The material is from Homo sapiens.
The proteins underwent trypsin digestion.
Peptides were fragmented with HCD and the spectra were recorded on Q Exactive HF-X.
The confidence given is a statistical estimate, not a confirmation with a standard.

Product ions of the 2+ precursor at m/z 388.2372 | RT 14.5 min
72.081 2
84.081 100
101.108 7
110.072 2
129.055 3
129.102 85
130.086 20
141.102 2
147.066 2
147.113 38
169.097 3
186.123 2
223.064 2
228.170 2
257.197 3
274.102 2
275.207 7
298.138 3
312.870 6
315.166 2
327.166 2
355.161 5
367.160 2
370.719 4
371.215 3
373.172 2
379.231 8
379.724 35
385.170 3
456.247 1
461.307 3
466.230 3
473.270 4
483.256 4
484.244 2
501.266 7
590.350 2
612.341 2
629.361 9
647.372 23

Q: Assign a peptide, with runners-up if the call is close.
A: KGESVKK
Reliability: confident

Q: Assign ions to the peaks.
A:
ion	m/z
y1	147.113
y2	275.207
y4	461.307
y5	590.350
y6	647.372
b2	186.123
b3	315.166
b5	501.266
b6	629.361
y1-H2O	129.102
y1-NH3	130.086
y2-H2O	257.197
b2-NH3	169.097
b3-NH3	298.138
b4-NH3	385.170
b5-H2O	483.256
b5-NH3	484.244
a1	101.108
a5	473.270
prec-H2O^2	379.231
prec-NH3^2	379.724
int VK	228.170
int GES	274.102
int GESV	373.172
imm V	72.081
imm K-NH3	84.081

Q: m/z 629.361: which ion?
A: For m/z 629.361, the assignment is b6: the first 6 residues (KGESVK), charge 1+.

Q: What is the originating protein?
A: Poly(rC)-binding protein 2 (PCBP2, Q15366), residues 32 to 38.

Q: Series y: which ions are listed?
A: y1, y2, y4, y5 and y6.

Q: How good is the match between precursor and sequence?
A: We calculate m/z 388.2373, so the error is -0.1 ppm.